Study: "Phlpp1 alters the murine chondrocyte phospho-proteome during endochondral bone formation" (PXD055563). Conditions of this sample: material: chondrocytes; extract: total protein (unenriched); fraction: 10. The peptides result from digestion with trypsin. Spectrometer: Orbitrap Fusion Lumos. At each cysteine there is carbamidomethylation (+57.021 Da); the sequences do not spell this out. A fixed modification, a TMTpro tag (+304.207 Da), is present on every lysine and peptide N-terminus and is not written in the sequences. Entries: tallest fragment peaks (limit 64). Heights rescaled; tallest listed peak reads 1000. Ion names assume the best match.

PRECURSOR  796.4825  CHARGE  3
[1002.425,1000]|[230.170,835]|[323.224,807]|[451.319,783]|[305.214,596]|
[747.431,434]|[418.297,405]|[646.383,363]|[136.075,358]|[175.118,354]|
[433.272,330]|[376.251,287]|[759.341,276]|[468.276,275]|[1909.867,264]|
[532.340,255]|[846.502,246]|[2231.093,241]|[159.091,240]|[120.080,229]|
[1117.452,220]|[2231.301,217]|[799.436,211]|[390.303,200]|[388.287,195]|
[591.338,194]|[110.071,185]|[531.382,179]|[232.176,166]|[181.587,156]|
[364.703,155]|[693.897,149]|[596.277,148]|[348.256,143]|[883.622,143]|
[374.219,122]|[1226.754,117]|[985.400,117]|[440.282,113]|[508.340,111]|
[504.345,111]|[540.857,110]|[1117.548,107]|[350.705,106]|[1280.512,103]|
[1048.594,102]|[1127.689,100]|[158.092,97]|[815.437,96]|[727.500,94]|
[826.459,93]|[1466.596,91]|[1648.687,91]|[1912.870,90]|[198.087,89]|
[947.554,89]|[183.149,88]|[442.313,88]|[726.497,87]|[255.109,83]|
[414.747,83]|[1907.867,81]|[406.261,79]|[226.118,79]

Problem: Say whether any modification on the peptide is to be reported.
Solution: Yes, record deamidation on N12.

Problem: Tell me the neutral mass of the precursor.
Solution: 2386.426 Da, where the mass equals 3 times (m/z − 1.00728).

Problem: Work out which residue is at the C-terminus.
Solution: Lysine, i.e. K.

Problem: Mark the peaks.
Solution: {"451.32": "y1", "883.62": "y2", "442.31": "y2++", "1127.69": "y4", "1226.75": "y5", "376.25": "b1", "433.27": "b2", "532.34": "b3", "646.38": "b4", "747.43": "b5", "846.50": "b6", "947.55": "b7", "1048.59": "b8", "348.26": "a1", "504.35": "a3", "305.21": "intact tag"}

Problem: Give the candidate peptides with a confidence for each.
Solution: AGVNTVTTLVEN[+0.9840]KK [high]

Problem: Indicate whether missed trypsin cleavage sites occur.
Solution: Missed cleavages: 1; C-terminal to K13.

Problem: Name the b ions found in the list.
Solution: b1, b2, b3, b4, b5, b6, b7 and b8.

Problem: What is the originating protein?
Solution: Large ribosomal subunit protein eL8 (Rpl7a, P12970), residues 138 to 151 (shared; other genes: 1).

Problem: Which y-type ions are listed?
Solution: y1, y2, y4 and y5.